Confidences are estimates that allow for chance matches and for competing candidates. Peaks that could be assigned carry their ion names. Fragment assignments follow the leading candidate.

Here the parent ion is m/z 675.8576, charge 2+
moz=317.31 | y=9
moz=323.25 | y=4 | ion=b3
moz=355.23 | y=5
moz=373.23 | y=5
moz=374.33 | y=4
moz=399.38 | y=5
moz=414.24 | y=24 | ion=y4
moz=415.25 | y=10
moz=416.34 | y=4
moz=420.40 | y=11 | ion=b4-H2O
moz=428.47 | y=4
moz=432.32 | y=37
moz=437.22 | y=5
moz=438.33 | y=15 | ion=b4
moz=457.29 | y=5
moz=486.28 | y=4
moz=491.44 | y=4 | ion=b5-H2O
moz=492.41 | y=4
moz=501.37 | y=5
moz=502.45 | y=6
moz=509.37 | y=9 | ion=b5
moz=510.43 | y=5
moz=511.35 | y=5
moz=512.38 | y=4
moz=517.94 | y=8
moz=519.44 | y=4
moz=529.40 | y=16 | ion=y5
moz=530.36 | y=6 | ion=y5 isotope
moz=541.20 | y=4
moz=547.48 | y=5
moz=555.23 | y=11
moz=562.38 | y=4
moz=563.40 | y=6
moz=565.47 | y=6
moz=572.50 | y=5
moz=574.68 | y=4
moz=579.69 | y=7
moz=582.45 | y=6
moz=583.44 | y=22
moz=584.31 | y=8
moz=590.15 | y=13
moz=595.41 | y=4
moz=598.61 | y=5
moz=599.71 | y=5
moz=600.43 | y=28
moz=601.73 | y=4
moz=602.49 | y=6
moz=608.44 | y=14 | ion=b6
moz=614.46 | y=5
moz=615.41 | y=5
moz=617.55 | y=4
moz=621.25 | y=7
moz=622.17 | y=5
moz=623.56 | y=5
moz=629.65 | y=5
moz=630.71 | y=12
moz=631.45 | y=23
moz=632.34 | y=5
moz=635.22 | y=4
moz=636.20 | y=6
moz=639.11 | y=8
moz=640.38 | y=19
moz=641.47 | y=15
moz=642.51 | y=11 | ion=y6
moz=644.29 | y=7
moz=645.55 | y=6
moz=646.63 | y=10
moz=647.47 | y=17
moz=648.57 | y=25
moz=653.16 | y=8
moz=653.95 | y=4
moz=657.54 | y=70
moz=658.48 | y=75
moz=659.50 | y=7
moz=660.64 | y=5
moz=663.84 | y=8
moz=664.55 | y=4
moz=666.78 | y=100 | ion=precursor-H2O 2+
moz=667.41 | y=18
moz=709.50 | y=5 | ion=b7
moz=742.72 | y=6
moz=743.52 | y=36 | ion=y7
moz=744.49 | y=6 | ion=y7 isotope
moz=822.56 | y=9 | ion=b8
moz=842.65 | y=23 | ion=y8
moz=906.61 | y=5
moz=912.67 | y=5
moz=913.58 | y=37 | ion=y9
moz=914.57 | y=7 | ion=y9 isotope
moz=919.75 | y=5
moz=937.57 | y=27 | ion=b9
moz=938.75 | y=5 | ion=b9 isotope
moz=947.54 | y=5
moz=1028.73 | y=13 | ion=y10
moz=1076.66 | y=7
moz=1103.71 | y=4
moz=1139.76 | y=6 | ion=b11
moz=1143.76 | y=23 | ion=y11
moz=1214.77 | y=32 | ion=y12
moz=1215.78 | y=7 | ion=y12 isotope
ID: K[Label:13C(6)15N(2)]ADDAVTLDTTGK[Label:13C(6)15N(2)] (very high)
Molecular formula: C43[13C]12H95N11[15N]4O23 | Calculated monoisotopic mass: 1349.7009 Da | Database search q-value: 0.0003 | Protein's organism: Staphylococcus aureus | Observed mass: 1349.701 Da

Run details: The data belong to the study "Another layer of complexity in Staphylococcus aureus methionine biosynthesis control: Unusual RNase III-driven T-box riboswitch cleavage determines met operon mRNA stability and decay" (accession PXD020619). The biological source of the sample is Staphylococcus aureus subsp. aureus str. Newman. The digest was prepared with trypsin. Fragmentation used: CID. Fragment m/z values are accurate only to about 0.5.